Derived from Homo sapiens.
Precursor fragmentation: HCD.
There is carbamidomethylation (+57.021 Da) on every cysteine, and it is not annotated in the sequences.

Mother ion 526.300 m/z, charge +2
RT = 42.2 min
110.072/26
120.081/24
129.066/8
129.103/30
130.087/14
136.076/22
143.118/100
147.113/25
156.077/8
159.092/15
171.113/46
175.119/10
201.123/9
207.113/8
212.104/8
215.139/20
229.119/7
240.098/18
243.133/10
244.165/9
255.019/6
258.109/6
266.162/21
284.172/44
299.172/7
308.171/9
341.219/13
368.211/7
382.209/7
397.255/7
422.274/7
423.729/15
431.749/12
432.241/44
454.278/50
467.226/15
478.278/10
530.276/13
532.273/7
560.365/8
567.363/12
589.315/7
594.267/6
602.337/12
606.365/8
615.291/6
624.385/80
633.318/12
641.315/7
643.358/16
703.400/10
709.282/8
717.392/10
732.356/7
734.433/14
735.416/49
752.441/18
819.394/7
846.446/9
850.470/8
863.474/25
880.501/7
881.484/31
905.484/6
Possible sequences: {"GLQ[Deamidated]QGIGLHK": "85%", "GLQQGIGLHK with an M+1 precursor": "15%"}
A deamidated peptide is hard to tell from a heavier isotope of the unmodified one.
Modified residues: deamidation on Q3
Theoretical neutral mass: 1050.5822 Da
Cleavages seen: 8 of 9
Protein match: Ataxin-1 (ATXN1, P54253)
Residues whose order the peaks leave open: G1-L2
Annotation, taking the likeliest candidate: immonium H = 110.072; y1-H2O = 129.103; y1-NH3 = 130.087; a2 = 143.118; y1 = 147.113; b2 = 171.113; int. LQ[Deamidated]-CO = 215.139; int. LQ[Deamidated] = 243.133; int. Q[Deamidated]Q = 258.109; y2-H2O = 266.162; y2 = 284.172; int. QGI = 299.172; int. GLH = 308.171; int. GIGL = 341.219; y7-NH3^2 = 368.211; y3 = 397.255; y4 = 454.278; b5-H2O = 467.226; y5 = 567.363; y6 = 624.385; y7-NH3 = 735.416; y7 = 752.441; y8 = 881.484; b9 = 905.484